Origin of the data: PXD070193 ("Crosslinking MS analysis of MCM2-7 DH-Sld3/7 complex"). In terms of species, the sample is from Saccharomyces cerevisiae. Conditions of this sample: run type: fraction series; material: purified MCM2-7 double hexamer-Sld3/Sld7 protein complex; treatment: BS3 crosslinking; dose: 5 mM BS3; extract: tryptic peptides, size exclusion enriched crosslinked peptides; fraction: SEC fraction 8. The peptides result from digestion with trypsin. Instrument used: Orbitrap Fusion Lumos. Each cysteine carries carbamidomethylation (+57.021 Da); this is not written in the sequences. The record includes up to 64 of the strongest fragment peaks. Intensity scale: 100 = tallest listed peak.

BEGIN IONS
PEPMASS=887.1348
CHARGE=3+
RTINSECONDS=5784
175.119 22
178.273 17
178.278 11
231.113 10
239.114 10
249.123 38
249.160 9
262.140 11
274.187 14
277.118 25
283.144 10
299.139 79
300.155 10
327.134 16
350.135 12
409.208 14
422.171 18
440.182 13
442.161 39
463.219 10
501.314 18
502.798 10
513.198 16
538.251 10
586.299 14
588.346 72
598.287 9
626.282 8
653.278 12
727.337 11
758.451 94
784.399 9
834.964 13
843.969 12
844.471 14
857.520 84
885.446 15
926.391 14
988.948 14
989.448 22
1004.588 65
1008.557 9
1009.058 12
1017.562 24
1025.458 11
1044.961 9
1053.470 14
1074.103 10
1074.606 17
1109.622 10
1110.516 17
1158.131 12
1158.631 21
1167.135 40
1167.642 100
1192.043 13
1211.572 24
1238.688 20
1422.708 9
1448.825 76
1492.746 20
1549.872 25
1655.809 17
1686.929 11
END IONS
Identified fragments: y1 (175.119); y2 (274.187); y4 (501.314); y5 (588.346); y6 (758.451); y7 (857.520); y8 (1004.588); y8++ (502.798); y9 (1167.642); y10 (1238.688); y12 (1448.825); y13 (1549.872); y14 (1686.929); y14++ (843.969); y17++ (1017.562); y18++ (1074.103); y19++ (1109.622); y20++ (1167.135); b2 (327.134); b3 (442.161); b4 (513.198); b5 (626.282); b9 (1110.516); b10 (1211.572); b13 (1492.746); b14 (1655.809); y14-H2O++ (834.964); y17-H2O++ (1008.557); y17-NH3++ (1009.058); y20-H2O++ (1158.131); y20-NH3++ (1158.631); a2 (299.139); a5 (598.287); int. HT (239.114); int. DAL (300.155); int. YDA (350.135); int. YDAL (463.219); y14++ isotope (844.471); y18++ isotope (1074.606)
Best candidate: YYDALFSIHTPLAYFVK[Acetyl]SNLVR - good, 90%
PTMs: acetylation on K17
Chemical formula: C128H187N29O33
Calculated monoisotopic mass: 2658.3846 Da
Intensity explained: 76%
Cleavages seen: 16 of 21
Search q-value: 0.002
Source protein: DNA replication regulator SLD3 (SLD3, P53135)
Protein's organism: Saccharomyces cerevisiae
Neutral mass: 2658.383 Da
Residues the ladder does not order: F6-I8, P11-L12, N19-L20